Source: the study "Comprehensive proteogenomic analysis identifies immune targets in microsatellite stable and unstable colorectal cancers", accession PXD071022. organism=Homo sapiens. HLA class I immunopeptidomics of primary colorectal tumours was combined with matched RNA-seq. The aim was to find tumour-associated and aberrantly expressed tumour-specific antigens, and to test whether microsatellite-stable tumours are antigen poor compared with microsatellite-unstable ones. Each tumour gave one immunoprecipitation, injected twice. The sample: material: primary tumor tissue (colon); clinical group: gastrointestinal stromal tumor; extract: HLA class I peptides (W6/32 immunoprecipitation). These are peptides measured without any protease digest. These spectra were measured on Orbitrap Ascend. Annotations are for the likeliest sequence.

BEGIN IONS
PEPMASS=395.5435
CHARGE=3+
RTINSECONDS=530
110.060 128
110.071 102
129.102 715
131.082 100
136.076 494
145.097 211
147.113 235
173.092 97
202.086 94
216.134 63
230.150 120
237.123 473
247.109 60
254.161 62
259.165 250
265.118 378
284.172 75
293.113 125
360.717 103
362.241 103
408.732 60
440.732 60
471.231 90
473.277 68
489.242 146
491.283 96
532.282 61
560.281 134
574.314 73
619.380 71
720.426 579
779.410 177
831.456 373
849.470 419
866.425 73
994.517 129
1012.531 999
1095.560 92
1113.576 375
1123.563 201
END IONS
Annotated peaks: 147.113 = y1 +K, 362.241 = y3 +SK, 491.283 = y4 +E, 619.380 = y5 +K, 720.426 = y6 +T, 360.717 = y6^2+, 849.470 = y7 +E, 1012.531 = y8 +Y, 1113.576 = y9 +T, 173.092 = b2 +AT, 129.102 = y1-H2O, 473.277 = y4-H2O, 831.456 = y7-H2O, 994.517 = y8-H2O, 1095.560 = y9-H2O, 145.097 = a2, 216.134 = internal-SK, 230.150 = internal-TK, 237.123 = internal-TY-CO, 247.109 = internal-TY-H2O, 265.118 = internal-TY, 293.113 = internal-YE, 136.076 = imm Y
Rank 1: ATYETKESKK (0.99)
Modifications: none
Molecular formula: C51H85N13O19
Monoisotopic mass: 1183.6085 Da
Precursor error: +0.2 ppm
Explained intensity: 77%
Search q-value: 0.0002